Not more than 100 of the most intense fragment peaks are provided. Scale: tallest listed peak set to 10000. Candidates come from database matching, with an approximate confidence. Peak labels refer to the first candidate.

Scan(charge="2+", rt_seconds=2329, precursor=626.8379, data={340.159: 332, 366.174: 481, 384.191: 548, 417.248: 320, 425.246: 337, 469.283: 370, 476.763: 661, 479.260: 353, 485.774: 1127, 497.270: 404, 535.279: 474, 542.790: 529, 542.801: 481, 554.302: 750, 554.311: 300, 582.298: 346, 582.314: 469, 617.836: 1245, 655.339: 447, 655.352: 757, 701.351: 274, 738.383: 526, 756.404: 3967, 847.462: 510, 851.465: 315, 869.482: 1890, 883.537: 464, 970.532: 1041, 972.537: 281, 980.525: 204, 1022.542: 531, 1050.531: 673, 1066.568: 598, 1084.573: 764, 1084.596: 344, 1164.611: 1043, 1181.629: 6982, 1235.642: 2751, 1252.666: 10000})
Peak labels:
m/z 417.248: y3
m/z 554.302: y4
m/z 655.352: y5
m/z 756.404: y6
m/z 869.482: y7
m/z 970.532: y8
m/z 485.774: y8++
m/z 1084.573: y9
m/z 542.790: y9++
m/z 1181.629: y10
m/z 384.191: b4
m/z 497.270: b5
m/z 738.383: y6-H2O
m/z 851.465: y7-H2O
m/z 476.763: y8-H2O++
m/z 1066.568: y9-H2O
m/z 1164.611: y10-NH3
m/z 582.314: y10-H2O++
m/z 366.174: b4-H2O
m/z 479.260: b5-H2O
m/z 617.836: precursor-H2O++
m/z 1252.666: precursor
Putative IDs:
- APNTLTTHLER	99%
Modifications: none; Elemental formula: C53H89N17O18; Monoisotopic mass: 1251.6571 Da; Mass error: +3.3 ppm; Matched intensity: 79%; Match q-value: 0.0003; Residues the ladder does not order: L9-R11

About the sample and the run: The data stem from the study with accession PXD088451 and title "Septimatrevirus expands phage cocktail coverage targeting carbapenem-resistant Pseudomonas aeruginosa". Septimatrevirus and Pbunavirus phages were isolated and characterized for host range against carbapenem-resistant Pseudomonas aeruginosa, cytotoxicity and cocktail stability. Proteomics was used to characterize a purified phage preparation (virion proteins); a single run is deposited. Proteins were digested with trypsin. Tandem mass spectra were obtained on timsTOF HT.